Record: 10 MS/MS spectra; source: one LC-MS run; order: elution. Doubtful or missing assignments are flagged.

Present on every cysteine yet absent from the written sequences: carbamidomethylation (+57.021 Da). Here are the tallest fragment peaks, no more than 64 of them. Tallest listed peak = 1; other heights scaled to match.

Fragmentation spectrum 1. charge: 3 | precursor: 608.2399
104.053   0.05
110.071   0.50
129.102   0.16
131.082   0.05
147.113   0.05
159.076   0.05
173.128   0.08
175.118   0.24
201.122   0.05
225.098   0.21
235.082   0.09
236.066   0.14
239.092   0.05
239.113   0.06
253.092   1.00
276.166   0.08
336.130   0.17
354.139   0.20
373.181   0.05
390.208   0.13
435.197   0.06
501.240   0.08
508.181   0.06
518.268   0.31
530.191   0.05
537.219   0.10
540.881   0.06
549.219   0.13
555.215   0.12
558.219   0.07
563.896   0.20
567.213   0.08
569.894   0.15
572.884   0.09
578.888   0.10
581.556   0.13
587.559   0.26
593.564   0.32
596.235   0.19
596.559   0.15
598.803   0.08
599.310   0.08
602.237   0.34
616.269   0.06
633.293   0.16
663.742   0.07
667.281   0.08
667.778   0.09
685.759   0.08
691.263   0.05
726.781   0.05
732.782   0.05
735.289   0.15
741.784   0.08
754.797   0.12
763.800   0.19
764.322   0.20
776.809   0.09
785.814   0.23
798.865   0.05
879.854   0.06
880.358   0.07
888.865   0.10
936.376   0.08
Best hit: no reliable match
Neutral mass: 1821.698 Da

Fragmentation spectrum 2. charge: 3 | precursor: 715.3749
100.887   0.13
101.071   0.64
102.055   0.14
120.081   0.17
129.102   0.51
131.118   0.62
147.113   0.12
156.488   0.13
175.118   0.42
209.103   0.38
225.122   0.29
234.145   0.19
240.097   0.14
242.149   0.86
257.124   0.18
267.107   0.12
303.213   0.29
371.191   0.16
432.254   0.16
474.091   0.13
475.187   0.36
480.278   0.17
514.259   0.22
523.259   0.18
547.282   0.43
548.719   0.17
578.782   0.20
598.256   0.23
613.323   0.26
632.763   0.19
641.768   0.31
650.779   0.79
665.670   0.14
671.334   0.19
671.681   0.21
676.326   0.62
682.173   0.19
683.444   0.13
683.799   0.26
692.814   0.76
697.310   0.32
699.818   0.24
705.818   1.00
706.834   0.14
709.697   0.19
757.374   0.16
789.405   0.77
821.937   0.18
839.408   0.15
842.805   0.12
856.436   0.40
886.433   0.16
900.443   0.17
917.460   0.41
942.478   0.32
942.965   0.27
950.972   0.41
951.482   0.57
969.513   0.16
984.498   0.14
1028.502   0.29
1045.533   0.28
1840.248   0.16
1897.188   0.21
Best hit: LQEEKEVLQQQIEDEKR picked at isotope +2 (very high, 99%)
Elemental formula: C90H152N26O34
Backbone bonds with an ion: 14 of 16
Neutral mass: 2143.103 Da (M+2 peak)
Peak annotations: {"y1": 175.118, "y2": 303.213, "y3": 432.254, "y4": 547.282, "y5": 676.326, "y6": 789.405, "y7": 917.460, "y8": 1045.533, "y8^2": 523.259, "y13^2": 821.937, "y15^2": 950.972, "b2": 242.149, "b3": 371.191, "b6": 757.374, "b7": 856.436, "b8": 969.513, "b10^2": 613.323, "b16^2": 984.498, "y7-NH3": 900.443, "y8-NH3": 1028.502, "y8-H2O^2": 514.259, "y9-NH3^2": 578.782, "y15-NH3^2": 942.478, "b2-NH3": 225.122, "b7-NH3": 839.408, "int. QQ": 257.124, "imm. Q": 101.071, "imm. E": 102.055}

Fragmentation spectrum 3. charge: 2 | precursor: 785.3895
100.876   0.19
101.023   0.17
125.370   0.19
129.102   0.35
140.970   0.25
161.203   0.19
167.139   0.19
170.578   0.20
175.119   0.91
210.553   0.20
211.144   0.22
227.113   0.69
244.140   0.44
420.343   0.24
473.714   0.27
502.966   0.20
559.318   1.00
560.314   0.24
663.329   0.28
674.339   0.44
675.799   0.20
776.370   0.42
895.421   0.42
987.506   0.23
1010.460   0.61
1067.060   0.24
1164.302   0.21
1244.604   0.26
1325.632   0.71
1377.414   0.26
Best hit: SRPIYYDDAAIER picked at isotope +1 (moderate, 80%)
Neutral mass: 1568.764 Da (M+1 peak)
Peak annotations: {"y1": 175.119, "y5": 559.318, "y6": 674.339, "y11": 1325.632, "y11^2": 663.329, "b2": 244.140, "b7": 895.421, "b8": 1010.460, "b2-NH3": 227.113, "precursor-NH3^2": 776.370, "int. PI": 211.144}

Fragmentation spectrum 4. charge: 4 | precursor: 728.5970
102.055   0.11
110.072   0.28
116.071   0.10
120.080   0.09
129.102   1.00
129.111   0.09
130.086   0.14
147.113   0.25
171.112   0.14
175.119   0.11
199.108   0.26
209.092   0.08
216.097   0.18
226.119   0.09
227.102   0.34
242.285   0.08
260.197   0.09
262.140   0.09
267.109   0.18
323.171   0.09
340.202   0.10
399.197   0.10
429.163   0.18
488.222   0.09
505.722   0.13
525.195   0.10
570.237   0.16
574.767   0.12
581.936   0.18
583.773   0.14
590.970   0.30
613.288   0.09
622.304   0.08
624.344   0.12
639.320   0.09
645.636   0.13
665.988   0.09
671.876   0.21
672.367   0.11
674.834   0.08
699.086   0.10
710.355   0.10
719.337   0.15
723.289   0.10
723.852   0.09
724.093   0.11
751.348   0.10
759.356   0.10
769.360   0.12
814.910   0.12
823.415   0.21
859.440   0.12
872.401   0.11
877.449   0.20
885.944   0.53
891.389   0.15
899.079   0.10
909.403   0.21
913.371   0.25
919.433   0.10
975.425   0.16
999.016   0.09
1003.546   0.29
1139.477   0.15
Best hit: KMHEEEEPEPESDPNKPYSLGPEIK picked at isotope +2 (high, 90%)
Elemental formula: C126H193N31O46S
Backbone bonds with an ion: 8 of 24
Neutral mass: 2910.359 Da (M+2 peak)
Peak annotations: {"y1": 147.113, "y2": 260.197, "y9": 1003.546, "y12^2": 671.876, "y16^2": 885.944, "y16^3": 590.970, "y18^2": 999.016, "b3^2": 199.108, "b7": 913.371, "b8^2": 505.722, "b9": 1139.477, "b9^2": 570.237, "y1-H2O": 129.102, "y1-NH3": 130.086, "y16-NH3^2": 877.449, "int. PNK": 340.202, "int. PESD": 429.163, "int. HEEE": 525.195, "imm. E": 102.055, "imm. H": 110.072}

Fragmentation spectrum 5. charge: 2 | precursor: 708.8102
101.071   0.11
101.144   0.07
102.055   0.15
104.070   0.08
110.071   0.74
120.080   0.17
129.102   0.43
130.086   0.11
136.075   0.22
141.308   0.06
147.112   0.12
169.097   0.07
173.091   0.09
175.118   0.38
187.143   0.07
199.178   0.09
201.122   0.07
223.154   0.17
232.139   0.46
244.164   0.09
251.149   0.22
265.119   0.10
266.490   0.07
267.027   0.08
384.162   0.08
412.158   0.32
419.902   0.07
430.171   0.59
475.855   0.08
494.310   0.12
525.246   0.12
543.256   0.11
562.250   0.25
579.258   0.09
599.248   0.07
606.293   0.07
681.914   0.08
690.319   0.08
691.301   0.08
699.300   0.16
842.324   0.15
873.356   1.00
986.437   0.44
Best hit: EYHIYMTMDGR picked at isotope +1 (very high, 99%)
Elemental formula: C61H90N16O19S2
Backbone bonds with an ion: 6 of 10
Neutral mass: 1415.606 Da (M+1 peak)
Peak annotations: {"y1": 175.118, "y2": 232.139, "y5": 579.258, "y7": 873.356, "y8": 986.437, "y9^2": 562.250, "b3": 430.171, "b4": 543.256, "b3-H2O": 412.158, "b4-H2O": 525.246, "a1": 102.055, "a2": 265.119, "precursor-H2O^2": 699.300, "int. HI-CO": 223.154, "int. HI": 251.149, "imm. H": 110.071, "imm. Y": 136.075}

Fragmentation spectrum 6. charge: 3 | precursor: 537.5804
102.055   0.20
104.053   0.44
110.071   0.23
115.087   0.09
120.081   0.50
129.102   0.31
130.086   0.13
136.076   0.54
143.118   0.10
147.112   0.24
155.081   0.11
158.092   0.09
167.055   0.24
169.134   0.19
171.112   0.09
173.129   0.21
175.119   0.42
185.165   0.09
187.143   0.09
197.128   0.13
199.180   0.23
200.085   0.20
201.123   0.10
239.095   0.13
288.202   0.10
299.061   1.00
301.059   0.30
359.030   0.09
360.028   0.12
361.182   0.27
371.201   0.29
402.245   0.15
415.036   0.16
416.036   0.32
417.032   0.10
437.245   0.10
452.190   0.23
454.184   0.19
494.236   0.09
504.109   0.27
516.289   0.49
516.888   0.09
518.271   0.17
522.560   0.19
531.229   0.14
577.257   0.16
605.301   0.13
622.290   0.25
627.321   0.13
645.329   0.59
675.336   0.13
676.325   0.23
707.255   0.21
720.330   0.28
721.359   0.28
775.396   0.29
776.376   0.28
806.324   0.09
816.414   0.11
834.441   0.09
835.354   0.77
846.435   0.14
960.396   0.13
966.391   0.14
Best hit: RVDFSDDMENNLR (very high, 99%)
Elemental formula: C65H103N21O25S
Backbone bonds with an ion: 10 of 12
Neutral mass: 1609.719 Da
Cleavage: one end was not made by the enzyme
Peak annotations: {"y1": 175.119, "y2": 288.202, "y3": 402.245, "y4": 516.289, "y5": 645.329, "y6": 776.376, "b3": 371.201, "b4": 518.271, "b5": 605.301, "b6": 720.330, "b7": 835.354, "b8": 966.391, "y1-NH3": 158.092, "y5-H2O": 627.321, "b2-NH3^2": 120.081, "imm. E": 102.055, "imm. M": 104.053}

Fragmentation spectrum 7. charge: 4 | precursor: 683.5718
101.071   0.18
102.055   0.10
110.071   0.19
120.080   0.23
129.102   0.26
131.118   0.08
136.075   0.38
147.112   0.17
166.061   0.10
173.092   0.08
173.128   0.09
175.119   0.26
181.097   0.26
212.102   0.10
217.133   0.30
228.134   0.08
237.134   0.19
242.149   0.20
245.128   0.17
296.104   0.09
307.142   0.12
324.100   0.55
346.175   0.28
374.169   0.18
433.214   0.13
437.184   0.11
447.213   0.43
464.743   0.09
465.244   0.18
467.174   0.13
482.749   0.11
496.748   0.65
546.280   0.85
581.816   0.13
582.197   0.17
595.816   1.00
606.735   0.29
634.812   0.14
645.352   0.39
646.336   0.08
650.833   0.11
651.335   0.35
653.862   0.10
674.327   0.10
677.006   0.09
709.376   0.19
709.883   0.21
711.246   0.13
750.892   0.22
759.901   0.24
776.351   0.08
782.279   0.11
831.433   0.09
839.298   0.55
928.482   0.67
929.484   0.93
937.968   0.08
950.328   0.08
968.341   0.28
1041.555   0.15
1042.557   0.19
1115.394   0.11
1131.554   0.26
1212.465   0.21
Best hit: RGIDEQGHVVVVQTPFEGAEDCCK picked at isotope +1 (very high, 99%)
Elemental formula: C114H180N34O40S2
Backbone bonds with an ion: 15 of 23
Neutral mass: 2730.258 Da (M+1 peak)
Peak annotations: {"y1": 147.112, "y2": 307.142, "y3": 467.174, "y4": 582.197, "y5": 711.246, "y6": 782.279, "y7": 839.298, "y8": 968.341, "y10": 1212.465, "y10^2": 606.735, "b8^2": 447.213, "b9^2": 496.748, "b10^2": 546.280, "b11^2": 595.816, "b12^2": 645.352, "b13^2": 709.376, "b14^2": 759.901, "y1-H2O": 129.102, "y8-H2O": 950.328, "b14-H2O^2": 750.892, "b17-NH3^2": 937.968, "int. PF-CO": 217.133, "int. VQ": 228.134, "int. HV": 237.134, "int. PF": 245.128, "int. TPF": 346.175, "int. PFE": 374.169, "imm. Q": 101.071, "imm. E": 102.055, "imm. H": 110.071, "imm. F": 120.080, "b13^2+i": 709.883}

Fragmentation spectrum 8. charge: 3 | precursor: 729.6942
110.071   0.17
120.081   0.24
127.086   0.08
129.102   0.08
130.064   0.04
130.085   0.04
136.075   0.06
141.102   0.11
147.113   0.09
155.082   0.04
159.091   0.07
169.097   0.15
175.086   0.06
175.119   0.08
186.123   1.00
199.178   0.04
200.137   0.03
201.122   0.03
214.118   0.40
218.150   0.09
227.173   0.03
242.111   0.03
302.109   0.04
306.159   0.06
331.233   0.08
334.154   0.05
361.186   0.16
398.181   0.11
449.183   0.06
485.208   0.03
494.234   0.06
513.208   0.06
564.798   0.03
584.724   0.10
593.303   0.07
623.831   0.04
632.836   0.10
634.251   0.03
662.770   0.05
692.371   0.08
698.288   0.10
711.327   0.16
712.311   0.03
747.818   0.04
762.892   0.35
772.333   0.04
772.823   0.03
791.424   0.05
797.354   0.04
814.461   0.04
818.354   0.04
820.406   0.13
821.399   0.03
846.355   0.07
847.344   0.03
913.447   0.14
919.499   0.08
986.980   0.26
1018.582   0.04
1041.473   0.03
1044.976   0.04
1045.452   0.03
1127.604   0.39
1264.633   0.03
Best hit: NVFWDPYHPTDAANQVLAK picked at isotope +1 (very high, 99%)
Elemental formula: C101H144N26O29
Backbone bonds with an ion: 9 of 18
Neutral mass: 2186.061 Da (M+1 peak)
Peak annotations: {"y1": 147.113, "y2": 218.150, "y3": 331.233, "y11": 1127.604, "y12^2": 632.836, "y14^2": 762.892, "y15^2": 820.406, "y16^2": 913.447, "y17^2": 986.980, "b2": 214.118, "b3": 361.186, "y1-H2O": 129.102, "y1-NH3": 130.085, "y2-H2O": 200.137, "y2-NH3": 201.122, "y12-H2O^2": 623.831, "a2": 186.123, "int. FW-CO": 306.159, "int. FW": 334.154, "int. PYH": 398.181, "int. FWD": 449.183, "int. DPYH": 513.208, "imm. H": 110.071, "imm. F": 120.081, "imm. Y": 136.075, "imm. W": 159.091}

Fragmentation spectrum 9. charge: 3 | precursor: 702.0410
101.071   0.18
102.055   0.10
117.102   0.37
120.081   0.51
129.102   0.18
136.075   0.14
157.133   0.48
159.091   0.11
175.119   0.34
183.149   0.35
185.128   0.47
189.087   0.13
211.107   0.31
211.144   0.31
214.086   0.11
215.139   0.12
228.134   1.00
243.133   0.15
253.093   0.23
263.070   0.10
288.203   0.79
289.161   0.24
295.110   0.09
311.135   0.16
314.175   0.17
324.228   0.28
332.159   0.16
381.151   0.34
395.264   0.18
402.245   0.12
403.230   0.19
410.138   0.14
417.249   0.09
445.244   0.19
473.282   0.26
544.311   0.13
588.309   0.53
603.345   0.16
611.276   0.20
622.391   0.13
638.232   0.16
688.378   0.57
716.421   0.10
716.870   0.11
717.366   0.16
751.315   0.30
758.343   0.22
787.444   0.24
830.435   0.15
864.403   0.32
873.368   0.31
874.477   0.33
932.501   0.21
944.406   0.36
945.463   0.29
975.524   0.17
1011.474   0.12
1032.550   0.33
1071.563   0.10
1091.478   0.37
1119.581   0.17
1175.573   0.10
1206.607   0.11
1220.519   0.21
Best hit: VQPILASTSSSGTSVVWDLR picked at isotope +1 (very high, 99%)
Elemental formula: C92H151N25O31
Backbone bonds with an ion: 12 of 19
Neutral mass: 2103.101 Da (M+1 peak)
Peak annotations: {"y1": 175.119, "y2": 288.203, "y3": 403.230, "y5": 688.378, "y6": 787.444, "y7": 874.477, "y8": 975.524, "y9": 1032.550, "y10": 1119.581, "y11": 1206.607, "b2": 228.134, "b6": 622.391, "b11": 1071.563, "b2-NH3": 211.107, "int. PIL": 324.228, "int. PILA": 395.264, "imm. Q": 101.071, "imm. W": 159.091}

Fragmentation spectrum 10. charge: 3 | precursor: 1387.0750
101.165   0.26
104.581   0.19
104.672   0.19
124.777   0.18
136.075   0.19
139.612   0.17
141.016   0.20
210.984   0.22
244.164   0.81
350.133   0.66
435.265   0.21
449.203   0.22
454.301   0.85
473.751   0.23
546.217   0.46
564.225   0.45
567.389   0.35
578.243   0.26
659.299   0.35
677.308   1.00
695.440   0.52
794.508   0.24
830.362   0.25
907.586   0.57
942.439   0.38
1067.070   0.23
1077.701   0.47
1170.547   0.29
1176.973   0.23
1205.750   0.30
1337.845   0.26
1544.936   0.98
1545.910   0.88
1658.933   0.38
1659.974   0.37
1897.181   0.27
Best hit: SFDVDLPATATEEEILDAVLALNAN(+0.98)PEIQGILVQLPLPK picked at isotope +1 (moderate, 80%) / SFDVDLPATATEEEILDAVLALN(+0.98)ANPEIQGILVQLPLPK picked at isotope +1 (very low, 10%)
Neutral mass: 4158.203 Da (M+1 peak)
Peak annotations (best match): {"y2": 244.164, "y4": 454.301, "y5": 567.389, "y6": 695.440, "y7": 794.508, "y8": 907.586, "y10": 1077.701, "y11": 1205.750, "y14": 1544.936, "y15": 1659.974, "b3": 350.133, "b4": 449.203, "b5": 564.225, "b6": 677.308, "b5-H2O": 546.217, "b6-H2O": 659.299}

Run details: The sample was taken from Marchantia polymorpha. The study compares Marchantia polymorpha knock-down mutants of the FERONIA homolog (Mpfer-1) and the MARIS homolog (Mpmri-1) with wild-type Tak-1 and Tak-2 by transcriptomics and proteomics. It asks how these cell wall integrity components regulate defense and abscisic acid responses. Conditions of this sample: run type: fraction series; material: thallus with rhizoids; pooled conditions: Tak-1, Tak-2, Mpfer-1, Mpmri-1; extract: strong cation exchange fractionation; fraction: SCX fraction 8. Cleavage enzyme: trypsin. The measurements used Q Exactive Plus as the mass spectrometer and HCD for fragmentation.